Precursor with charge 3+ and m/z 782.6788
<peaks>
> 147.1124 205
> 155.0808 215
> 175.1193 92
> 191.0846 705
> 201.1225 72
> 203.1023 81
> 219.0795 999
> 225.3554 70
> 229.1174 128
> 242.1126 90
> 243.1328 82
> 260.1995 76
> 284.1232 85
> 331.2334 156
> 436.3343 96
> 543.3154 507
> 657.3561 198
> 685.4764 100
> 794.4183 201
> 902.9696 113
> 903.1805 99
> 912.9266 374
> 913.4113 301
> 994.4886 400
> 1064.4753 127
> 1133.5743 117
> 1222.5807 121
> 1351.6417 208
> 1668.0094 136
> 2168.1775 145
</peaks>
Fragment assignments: y1 = 147.11 | y2 = 260.20 | y3 = 331.23 | y5 = 543.32 | y6 = 657.36 | y7 = 794.42 | y9 = 994.49 | y12 = 1351.64 | y17(2+) = 912.93 | y20(2+) = 1064.48 | b2 = 219.08 | b2-CH4SO = 155.08 | b3-CH4SO = 242.11 | a2 = 191.08 | internal-DI-CO = 201.12 | internal-DI = 229.12 | internal-IE = 243.13 | internal-PDA = 284.12
ID: M(+15.99)ASSEGGMDIEEVAEHNPDAIK 0.90
Elemental formula: C95H152N26O39S2
Precursor error: -0.2 ppm
Matched intensity: 77%
Bonds covered: 10 of 21
Source protein: Succinate--CoA ligase [ADP-forming] subunit beta (sucC, Q6MGW1)
Location: 124-145
Species: Bdellovibrio bacteriovorus
Specificity: one end was not made by the enzyme
Order taken from the database: M1-A2, S3-E5, G6-I10, E11-V13, A14-E15, P18-D19

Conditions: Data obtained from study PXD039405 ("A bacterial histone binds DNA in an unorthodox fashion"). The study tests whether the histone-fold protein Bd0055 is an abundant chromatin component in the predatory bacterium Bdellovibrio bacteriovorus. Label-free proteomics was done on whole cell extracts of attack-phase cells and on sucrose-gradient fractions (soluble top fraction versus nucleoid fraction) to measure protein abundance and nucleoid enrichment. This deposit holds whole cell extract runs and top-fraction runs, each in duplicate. Conditions of this sample: organism: Bdellovibrio bacteriovorus; material: cells; extract: whole cell extract; method: Q Exactive, HCD, 120 min gradient. Cleaved with trypsin. The fragmentation method was HCD.